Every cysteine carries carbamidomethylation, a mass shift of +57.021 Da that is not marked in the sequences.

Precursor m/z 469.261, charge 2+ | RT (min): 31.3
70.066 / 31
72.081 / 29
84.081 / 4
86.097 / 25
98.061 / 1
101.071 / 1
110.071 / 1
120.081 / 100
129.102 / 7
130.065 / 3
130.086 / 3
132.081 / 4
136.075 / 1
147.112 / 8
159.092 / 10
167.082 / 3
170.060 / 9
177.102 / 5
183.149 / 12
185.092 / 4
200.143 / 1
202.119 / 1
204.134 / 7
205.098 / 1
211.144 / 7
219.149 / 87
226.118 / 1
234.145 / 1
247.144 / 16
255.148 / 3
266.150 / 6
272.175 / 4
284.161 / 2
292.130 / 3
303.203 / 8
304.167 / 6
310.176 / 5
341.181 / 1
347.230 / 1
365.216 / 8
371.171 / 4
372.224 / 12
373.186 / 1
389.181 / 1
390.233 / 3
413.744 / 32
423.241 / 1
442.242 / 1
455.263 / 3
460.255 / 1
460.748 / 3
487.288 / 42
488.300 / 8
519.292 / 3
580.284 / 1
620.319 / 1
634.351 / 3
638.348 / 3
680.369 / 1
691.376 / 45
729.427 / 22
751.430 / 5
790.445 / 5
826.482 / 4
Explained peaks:
m/z 120.081: imm(F)
m/z 219.149: a2
m/z 691.376: y7
m/z 487.288: y5
m/z 70.066: imm(P)
m/z 72.081: imm(V)
m/z 247.144: b2
m/z 372.224: y4-H2O
m/z 147.112: y1
m/z 303.203: y3
m/z 204.134: y2
m/z 129.102: y1-H2O
m/z 304.167: b3
m/z 266.150: int(PSV-H2O)
m/z 177.102: int(GF-CO)
m/z 790.445: y8
m/z 185.092: int(PS)
m/z 84.081: imm(K-NH3)
m/z 390.233: y4
m/z 634.351: y6
m/z 460.748: p-NH3^2+
m/z 130.086: y1-NH3
m/z 167.082: int(PS-H2O)
m/z 284.161: int(PSV)
m/z 460.255: p-H2O^2+
m/z 389.181: int(GFPS)
m/z 341.181: int(PSVG)
m/z 205.098: int(GF)
Assignment: FVGFPSVGK (confident, 99%)
Mods: none
Explained intensity: 70%
Organism: Homo sapiens
Precursor neutral mass: 936.507 Da
Order not fixed by the main ion series: none

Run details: The specimen is from Homo sapiens. Experimental condition: run type: fraction series; strain: Hep3B; material: cells; health: hepatocellular carcinoma; method: Q Exactive, data-dependent LC-MS/MS; fraction: fraction 16. The data were collected using HCD fragmentation.